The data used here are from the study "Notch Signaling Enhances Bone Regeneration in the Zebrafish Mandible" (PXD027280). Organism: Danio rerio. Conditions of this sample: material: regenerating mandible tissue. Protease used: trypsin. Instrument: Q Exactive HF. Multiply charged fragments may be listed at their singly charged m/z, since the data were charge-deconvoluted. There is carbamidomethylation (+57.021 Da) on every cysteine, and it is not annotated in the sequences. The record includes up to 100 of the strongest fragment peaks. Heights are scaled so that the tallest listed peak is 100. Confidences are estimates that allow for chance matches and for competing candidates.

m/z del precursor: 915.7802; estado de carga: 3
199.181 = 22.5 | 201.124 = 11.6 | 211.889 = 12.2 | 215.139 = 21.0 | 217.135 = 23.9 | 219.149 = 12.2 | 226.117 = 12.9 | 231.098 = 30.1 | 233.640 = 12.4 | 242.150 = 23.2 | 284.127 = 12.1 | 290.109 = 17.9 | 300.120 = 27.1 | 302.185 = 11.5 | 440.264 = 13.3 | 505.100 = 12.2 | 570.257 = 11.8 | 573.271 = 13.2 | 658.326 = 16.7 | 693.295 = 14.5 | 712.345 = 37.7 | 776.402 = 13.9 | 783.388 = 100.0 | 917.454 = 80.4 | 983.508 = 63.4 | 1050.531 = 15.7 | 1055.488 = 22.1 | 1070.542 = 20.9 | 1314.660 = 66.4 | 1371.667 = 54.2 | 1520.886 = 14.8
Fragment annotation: 712.345 is y6, 783.388 is y7, 983.508 is y9, 1070.542 is y10, 1314.660 is y12, 1371.667 is y13, 1050.531 is y19++, 231.098 is b2, 300.120 is b3-H2O, 201.124 is internal VT
Ranked matches:
1. TESVTQWLDSNLGPFSSLASYSDLK (prob. 0.90)
Chemical formula: C122H185N29O43
Monoisotopic mass: 2744.3181 Da
Matched intensity: 52%
Cleavages seen: 8 of 24
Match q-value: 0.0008
Protein match: Uncharacterized protein (LOC100330916, A0AC58G479)
Position in protein: 366-390
Observed mass: 2744.319 Da